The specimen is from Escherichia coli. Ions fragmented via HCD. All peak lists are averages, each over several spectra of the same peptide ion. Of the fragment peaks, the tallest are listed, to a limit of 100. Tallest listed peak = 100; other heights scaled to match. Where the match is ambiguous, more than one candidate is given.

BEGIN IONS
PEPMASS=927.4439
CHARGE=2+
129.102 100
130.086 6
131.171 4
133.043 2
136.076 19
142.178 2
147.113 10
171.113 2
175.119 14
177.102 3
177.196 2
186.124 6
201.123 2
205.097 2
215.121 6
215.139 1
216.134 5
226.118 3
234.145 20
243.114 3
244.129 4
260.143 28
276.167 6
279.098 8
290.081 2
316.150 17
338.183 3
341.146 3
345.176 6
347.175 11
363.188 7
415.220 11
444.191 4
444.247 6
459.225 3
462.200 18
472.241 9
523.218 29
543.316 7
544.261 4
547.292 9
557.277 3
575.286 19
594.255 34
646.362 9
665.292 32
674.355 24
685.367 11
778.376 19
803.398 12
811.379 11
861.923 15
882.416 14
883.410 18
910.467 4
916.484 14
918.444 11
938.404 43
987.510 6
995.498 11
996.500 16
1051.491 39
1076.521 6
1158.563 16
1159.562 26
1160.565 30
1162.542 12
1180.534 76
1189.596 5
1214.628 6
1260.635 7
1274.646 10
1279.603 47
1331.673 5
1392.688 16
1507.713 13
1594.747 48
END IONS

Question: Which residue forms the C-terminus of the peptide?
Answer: It is lysine (K).

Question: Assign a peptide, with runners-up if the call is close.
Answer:
1. MKSDLVELC[Carbamidomethyl]LAAC[Carbamidomethyl]ESK [99%]

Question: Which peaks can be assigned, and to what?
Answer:
129.102 → y1-H2O
130.086 → y1-NH3
133.043 → imm. C(cam)
147.113 → y1
216.134 → y2-H2O
234.145 → y2
243.114 → b2-NH3
260.143 → b2
290.081 → internal C[Carbamidomethyl]E
316.150 → internal SDL
345.176 → y3-H2O
347.175 → b3
363.188 → y3
415.220 → internal SDLV
444.191 → b4-H2O
444.247 → internal KSDL
462.200 → b4
523.218 → y4
547.292 → a5
557.277 → b5-H2O
575.286 → b5
594.255 → y5
646.362 → a6
665.292 → y6
674.355 → b6
778.376 → y7
803.398 → b7
861.923 → y15++
916.484 → b8
918.444 → p-H2O++
938.404 → y8
1051.491 → y9
1076.521 → b9
1180.534 → y10
1189.596 → b10
1260.635 → b11
1279.603 → y11
1331.673 → b12
1392.688 → y12
1507.713 → y13
1594.747 → y14